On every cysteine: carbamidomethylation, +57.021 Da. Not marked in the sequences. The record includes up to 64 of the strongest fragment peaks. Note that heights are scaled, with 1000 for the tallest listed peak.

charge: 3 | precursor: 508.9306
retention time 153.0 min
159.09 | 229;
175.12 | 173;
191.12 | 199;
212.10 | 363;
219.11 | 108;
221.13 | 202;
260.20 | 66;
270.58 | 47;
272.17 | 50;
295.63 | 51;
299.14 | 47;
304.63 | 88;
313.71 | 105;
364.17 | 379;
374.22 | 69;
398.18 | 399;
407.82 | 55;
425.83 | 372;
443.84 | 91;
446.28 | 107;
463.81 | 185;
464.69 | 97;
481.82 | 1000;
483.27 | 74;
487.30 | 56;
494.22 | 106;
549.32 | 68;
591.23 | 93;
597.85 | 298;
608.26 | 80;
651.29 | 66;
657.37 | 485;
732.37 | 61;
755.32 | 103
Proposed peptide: CPVHNFIPNWLK
Est. probability: 99%
Modified residues: only the fixed ones; Formula: C72H105N19O16S; Precursor error: -0.5 ppm; Share of listed intensity explained: 30%; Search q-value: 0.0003; Protein match: Glutamate synthase small chain (gltD, G3XD09); Location: 67-78; Organism: Pseudomonas aeruginosa; Measured neutral mass: 1523.770 Da
Fragment matches: y2 = 260.20, y3 = 446.28, y5 = 657.37, b4 = 494.22, b5 = 608.26, b5++ = 304.63, b6 = 755.32, b5-NH3 = 591.23, b5-H2O++ = 295.63, internal-PNW = 398.18, imm W = 159.09

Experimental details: Source species: Pseudomonas aeruginosa PAO1. Recorded for this sample: material: cells; medium: M9 minimal medium; time: 16 h (mid-log phase). The peptides come from proteins digested with trypsin. The measurements were made on Q Exactive.